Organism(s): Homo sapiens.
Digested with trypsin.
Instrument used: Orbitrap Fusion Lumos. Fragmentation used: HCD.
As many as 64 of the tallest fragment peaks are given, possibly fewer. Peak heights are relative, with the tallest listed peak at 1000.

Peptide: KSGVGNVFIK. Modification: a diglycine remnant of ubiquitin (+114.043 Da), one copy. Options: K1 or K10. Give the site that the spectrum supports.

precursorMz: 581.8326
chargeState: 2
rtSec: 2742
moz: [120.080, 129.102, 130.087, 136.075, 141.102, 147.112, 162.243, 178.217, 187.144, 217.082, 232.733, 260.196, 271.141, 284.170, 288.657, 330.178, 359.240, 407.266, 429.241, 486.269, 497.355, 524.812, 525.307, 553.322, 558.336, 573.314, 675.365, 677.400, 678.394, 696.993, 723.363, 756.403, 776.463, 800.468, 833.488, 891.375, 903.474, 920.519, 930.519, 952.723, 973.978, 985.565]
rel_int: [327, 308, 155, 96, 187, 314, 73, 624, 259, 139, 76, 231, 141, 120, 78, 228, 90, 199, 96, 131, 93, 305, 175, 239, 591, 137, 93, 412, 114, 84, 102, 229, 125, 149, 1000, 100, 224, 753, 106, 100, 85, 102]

Site: K1. Peptide: K(gg)SGVGNVFIK. There is a fit between y(6) at 677.400, y(8) at 833.488 and y(9) at 920.519 and K1, and none between y(6) at 677.400, y(8) at 833.488 and y(9) at 920.519 and K10.

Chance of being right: 0.99
Fragment assignments: 833.488 is y(8), 920.519 is y(9), 677.400 is y(6), 120.080 is F immonium, 147.112 is y(1), 129.102 is y(1)-H2O, 260.196 is y(2), 756.403 is b(7), 330.178 is b(2), 903.474 is b(8), 407.266 is y(3), 130.087 is y(1)-NH3, 271.141 is int(VGN), 573.314 is precursor-NH3^2, 486.269 is b(4), 776.463 is y(7)